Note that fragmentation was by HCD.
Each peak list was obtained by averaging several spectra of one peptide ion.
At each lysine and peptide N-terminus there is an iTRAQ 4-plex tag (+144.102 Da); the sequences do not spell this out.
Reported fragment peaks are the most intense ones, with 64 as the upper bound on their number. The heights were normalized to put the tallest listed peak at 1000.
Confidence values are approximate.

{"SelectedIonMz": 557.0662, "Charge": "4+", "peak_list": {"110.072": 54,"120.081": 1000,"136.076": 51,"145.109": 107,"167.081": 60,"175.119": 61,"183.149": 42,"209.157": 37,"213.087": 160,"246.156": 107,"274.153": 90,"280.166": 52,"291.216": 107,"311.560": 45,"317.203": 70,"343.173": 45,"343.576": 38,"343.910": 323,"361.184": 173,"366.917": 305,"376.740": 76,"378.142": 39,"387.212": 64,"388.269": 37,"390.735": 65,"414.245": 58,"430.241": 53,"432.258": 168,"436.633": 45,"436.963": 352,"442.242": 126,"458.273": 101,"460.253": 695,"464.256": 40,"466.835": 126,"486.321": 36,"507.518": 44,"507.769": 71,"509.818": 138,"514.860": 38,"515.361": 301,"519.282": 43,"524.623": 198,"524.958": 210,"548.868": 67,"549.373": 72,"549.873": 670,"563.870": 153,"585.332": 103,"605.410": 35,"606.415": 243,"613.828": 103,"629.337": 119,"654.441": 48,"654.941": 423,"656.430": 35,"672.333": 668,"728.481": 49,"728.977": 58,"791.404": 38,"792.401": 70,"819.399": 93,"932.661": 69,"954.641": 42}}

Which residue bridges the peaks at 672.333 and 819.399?
Subtraction gives 147.066, which matches the residue mass of phenylalanine (F) (147.068).

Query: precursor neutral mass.
2224.236 Da [(m/z − 1.00728) × 4].

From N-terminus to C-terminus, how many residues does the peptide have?
Residues: 14.

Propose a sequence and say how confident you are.
ESVPDFPLS(ph)PPKKK
Certainty: secure

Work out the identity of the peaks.
y1 (291.216) | y4 (932.661) | y4^2+ (466.835) | y4^3+ (311.560) | y5^2+ (515.361) | y5^3+ (343.910) | b1 (274.153) | b2 (361.184) | b3 (460.253) | b5 (672.333) | b6 (819.399) | y6-H3PO4^2+ (549.873) | y7-H3PO4^2+ (606.415) | y8-H3PO4^2+ (654.941) | y9-H3PO4^2+ (728.481) | b2-H2O (343.173) | b3-H2O (442.242) | a1 (246.156) | a3 (432.258) | a6 (791.404) | internal PD (213.087) | internal PLS(ph) (378.142) | imm. F (120.081) | intact tag (145.109) | y9-H3PO4^2+ isotope (728.977)